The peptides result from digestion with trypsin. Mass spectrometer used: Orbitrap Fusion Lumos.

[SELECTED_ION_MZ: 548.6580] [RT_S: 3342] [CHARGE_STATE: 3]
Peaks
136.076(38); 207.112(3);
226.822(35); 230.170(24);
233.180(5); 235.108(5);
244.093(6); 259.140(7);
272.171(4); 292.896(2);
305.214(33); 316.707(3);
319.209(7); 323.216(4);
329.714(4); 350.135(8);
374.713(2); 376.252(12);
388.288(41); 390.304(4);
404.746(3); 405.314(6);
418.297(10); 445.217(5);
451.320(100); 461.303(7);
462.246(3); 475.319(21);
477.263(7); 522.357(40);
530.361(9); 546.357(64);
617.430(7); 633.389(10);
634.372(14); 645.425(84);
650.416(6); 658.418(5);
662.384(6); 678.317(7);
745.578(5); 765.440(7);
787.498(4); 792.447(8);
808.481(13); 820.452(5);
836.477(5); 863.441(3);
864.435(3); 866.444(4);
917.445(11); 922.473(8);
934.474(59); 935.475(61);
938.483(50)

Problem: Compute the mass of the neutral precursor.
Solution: Evaluating 3 × (m/z − 1.00728) gives 1642.952 Da.

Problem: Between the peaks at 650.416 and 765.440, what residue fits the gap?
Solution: The match is aspartate (D): gap 115.024, residue mass 115.027.

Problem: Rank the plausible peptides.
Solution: [TMTpro]-AVAVYADQAK[TMTpro]
Confidence: 99%

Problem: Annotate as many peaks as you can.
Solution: y1+ = 451.320, b4+ = 645.425, b3+ = 546.357, y2+ = 522.357, Y immonium = 136.076, whole tag = 305.214, b2+ = 475.319, b5+ = 808.481, b1+ = 376.252, y3-NH3+ = 633.389, internal-YAD = 350.135, a4+ = 617.430, y4+ = 765.440, y3+ = 650.416, internal-DQ = 244.093, internal-YA = 235.108, y5+ = 836.477, internal-YA-CO = 207.112, y4-NH3++ = 374.713

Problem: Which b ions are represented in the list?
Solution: b1, b2, b3, b4 and b5.